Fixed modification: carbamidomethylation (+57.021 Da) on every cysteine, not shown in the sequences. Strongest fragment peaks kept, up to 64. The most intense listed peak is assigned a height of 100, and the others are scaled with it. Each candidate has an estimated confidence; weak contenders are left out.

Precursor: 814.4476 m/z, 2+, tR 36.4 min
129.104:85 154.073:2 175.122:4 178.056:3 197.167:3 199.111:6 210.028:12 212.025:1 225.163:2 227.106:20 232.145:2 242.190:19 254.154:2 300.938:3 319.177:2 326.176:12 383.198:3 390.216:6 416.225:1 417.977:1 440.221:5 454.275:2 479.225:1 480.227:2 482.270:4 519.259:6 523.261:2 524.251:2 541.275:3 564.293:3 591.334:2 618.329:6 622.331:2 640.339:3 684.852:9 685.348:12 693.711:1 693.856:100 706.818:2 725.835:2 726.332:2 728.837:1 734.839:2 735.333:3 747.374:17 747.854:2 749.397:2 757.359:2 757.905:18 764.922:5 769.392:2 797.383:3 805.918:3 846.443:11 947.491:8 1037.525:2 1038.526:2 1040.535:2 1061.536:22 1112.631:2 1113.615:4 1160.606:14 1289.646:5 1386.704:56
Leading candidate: IKPEVNTVEVEASGR
Probability correct: 99%
Formula: C69H118N20O25
Theoretical neutral mass: 1626.8577 Da
Precursor mass error: +14.1 ppm
Backbone bonds with an ion: 14 of 14
From protein: Phosphate propanoyltransferase (BTBSAS_20037, A0A1D2KHY3)
Position in protein: 15-29
Species: Brochothrix thermosphacta
Residues whose order the peaks leave open: none
Labelled peaks:
- y13^2, 693.86
- y13, 1386.70
- y10, 1061.54
- int PE, 227.11
- b2, 242.19
- y14^2, 757.91
- y7, 747.37
- y11, 1160.61
- y13-17^2, 685.35
- int PEV, 326.18
- y8, 846.44
- y13-18^2, 684.85
- y9, 947.49
- y4, 390.22
- int PE-28, 199.11
- y5, 519.26
- y6, 618.33
- y12, 1289.65
- int PEVN, 440.22
- y1, 175.12
- int PEVNTV, 640.34
- y3, 319.18
- y14-17^2, 749.40
- b2-17, 225.16
- y2, 232.15
- int KPEV, 454.28

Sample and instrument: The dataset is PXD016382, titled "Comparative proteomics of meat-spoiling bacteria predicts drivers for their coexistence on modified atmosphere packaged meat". Experimental condition: material: bacterial cells; medium: meat simulation medium; time: exponential growth phase. The peptides come from proteins digested with trypsin. Acquisition details: instrument Q Exactive HF-X, fragmentation HCD.